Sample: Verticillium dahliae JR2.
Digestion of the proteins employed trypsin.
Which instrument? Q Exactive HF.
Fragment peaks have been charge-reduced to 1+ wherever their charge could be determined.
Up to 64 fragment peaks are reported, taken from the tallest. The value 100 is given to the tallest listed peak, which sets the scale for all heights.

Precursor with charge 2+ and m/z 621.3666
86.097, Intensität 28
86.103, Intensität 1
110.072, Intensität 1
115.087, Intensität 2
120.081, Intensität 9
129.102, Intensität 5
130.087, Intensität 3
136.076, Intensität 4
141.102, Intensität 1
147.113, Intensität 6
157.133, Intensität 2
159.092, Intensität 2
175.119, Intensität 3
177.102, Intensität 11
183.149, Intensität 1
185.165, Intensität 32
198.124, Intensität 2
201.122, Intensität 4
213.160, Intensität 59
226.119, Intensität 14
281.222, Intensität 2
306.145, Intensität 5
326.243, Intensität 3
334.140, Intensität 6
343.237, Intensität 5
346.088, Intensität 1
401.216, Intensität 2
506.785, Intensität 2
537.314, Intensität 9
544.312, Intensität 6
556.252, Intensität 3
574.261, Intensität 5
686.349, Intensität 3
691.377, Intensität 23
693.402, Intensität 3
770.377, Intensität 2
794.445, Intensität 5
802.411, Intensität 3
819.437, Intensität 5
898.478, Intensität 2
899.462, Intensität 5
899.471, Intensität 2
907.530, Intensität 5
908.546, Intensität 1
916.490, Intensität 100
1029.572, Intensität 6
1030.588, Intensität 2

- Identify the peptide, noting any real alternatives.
  VLIPQFGGSPVK - high

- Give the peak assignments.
  147.113: y1 +K, 343.237: y3 +PV, 544.312: y6 +GGS, 691.377: y7 +F, 819.437: y8 +Q, 916.490: y9 +P, 1029.572: y10 +I, 213.160: b2 +VL, 326.243: b3 +I, 129.102: y1-H2O, 130.087: y1-NH3, 802.411: y8-NH3, 401.216: y8-H2O^2, 898.478: y9-H2O, 899.462: y9-NH3, 185.165: a2, 198.124: internal-PQ-CO, 226.119: internal-PQ, 574.261: internal-PQFGGS, 86.097: imm. L/I, 120.081: imm. F

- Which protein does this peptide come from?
  10 kDa heat shock protein (BJF96_g10250, A0A2J8FH38), residues 73 to 84.

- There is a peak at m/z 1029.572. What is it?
  m/z 1029.572, ion y10, the last 10 residues (IPQFGGSPVK), charge 1+.

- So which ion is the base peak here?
  m/z 916.490 is y9: the last 9 residues (PQFGGSPVK), charge 1+.